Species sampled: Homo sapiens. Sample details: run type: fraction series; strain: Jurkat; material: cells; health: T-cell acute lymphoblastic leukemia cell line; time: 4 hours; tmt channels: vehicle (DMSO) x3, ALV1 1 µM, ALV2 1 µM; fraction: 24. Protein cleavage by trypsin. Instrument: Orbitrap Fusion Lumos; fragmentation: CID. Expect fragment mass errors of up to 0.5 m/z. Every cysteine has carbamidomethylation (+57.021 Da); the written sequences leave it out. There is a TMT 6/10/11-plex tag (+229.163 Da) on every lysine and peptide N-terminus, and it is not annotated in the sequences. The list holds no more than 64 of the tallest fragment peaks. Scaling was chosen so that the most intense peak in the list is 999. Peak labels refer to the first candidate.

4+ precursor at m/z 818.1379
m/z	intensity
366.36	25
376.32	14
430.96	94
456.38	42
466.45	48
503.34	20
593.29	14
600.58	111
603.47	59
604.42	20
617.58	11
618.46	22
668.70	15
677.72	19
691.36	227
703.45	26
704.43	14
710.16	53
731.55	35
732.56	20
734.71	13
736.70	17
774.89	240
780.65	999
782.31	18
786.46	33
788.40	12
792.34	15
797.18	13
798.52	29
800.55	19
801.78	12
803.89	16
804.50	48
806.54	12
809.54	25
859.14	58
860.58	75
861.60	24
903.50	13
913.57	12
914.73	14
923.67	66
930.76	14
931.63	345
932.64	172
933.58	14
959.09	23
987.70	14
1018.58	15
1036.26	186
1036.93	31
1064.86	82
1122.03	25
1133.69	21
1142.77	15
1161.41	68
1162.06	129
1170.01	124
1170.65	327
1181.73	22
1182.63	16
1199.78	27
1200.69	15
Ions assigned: b(5)++ (430.96); b(2) (456.38); b(9)++ (600.58); b(3) (603.47); b(3) isotope (604.42); y(18)+++ (691.36); y(5) (703.45); y(5) isotope (704.43); b(4) (731.55); b(4) isotope (732.56); y(12)++ (774.89); y(21)+++ (780.65); y(14)++ (859.14); b(5) (860.58); y(15)++ (923.67); b(6) (931.63); b(6) isotope (932.64); y(16)++ (959.09); y(18)++ (1036.26); y(19)++ (1064.86); y(21)++ (1170.01); b(9)-H2O (1181.73); b(9)-H2O isotope (1182.63); b(9) (1199.78); b(9) isotope (1200.69)
Ranking:
* ILFQEAPNGPGAEAPEEEEEAEPYMHR | 0.99
Mods: only the fixed ones
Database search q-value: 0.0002
Protein match: Serine/threonine-protein kinase TAO2 (TAOK2, Q9UL54)
Measured neutral mass: 3268.522 Da
Order not fixed by the main ion series: I1-L2, P7-N8, P10-G11, A14-P15, E16-E22, P23-R27